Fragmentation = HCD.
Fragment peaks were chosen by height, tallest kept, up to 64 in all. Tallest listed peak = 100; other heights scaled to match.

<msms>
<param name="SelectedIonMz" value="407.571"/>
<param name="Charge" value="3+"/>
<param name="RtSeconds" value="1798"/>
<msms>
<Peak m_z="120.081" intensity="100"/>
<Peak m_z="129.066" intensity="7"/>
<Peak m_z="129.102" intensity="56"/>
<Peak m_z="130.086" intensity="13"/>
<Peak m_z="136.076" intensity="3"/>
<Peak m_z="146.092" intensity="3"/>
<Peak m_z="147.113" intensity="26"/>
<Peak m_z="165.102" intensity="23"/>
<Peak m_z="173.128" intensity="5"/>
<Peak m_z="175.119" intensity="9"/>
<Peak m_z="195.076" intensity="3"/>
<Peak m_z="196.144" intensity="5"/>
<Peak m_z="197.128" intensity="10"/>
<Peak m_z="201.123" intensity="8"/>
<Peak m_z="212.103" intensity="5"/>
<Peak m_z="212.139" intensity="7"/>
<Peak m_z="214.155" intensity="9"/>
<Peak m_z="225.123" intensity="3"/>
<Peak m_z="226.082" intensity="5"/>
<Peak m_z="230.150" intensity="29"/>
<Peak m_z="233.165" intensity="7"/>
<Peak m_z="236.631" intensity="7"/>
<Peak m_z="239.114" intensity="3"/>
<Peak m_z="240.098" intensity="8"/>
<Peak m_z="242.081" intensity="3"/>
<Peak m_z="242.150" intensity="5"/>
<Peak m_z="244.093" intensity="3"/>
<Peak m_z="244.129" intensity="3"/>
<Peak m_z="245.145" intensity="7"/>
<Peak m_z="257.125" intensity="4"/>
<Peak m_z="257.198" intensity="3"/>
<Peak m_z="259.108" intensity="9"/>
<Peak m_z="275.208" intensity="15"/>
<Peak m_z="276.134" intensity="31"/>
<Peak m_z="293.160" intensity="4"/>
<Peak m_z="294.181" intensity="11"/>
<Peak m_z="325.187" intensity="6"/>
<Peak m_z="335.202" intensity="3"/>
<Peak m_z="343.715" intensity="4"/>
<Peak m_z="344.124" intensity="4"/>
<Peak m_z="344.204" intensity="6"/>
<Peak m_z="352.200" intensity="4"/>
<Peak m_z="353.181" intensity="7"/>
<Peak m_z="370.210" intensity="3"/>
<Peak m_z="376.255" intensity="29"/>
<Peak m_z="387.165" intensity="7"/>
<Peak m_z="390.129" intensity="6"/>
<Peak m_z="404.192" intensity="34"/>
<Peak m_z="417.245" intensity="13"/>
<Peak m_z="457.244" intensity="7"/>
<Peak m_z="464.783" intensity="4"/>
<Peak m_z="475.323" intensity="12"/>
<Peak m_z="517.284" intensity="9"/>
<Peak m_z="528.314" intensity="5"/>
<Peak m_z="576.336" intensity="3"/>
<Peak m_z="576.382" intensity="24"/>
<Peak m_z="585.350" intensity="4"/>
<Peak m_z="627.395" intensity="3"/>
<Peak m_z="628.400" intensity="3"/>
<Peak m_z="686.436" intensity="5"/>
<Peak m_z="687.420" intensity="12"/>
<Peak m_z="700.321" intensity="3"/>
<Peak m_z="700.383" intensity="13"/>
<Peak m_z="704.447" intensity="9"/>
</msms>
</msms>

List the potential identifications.
FQQIQTVTKK (0.99)

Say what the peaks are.
  147.113 y1
  275.208 y2
  376.255 y3
  475.323 y4
  276.134 b2
  404.192 b3
  129.102 y1-18
  130.086 y1-17
  257.198 y2-18
  343.715 y6-18(2+)
  344.204 y6-17(2+)
  528.314 y9-18(2+)
  259.108 b2-17
  387.165 b3-17
  173.128 internal-TV-28
  201.123 internal-TV
  212.139 internal-TK-18
  214.155 internal-QI-28
  230.150 internal-TK
  242.150 internal-QI
  257.125 internal-QQ
  370.210 internal-QQI
  120.081 imm F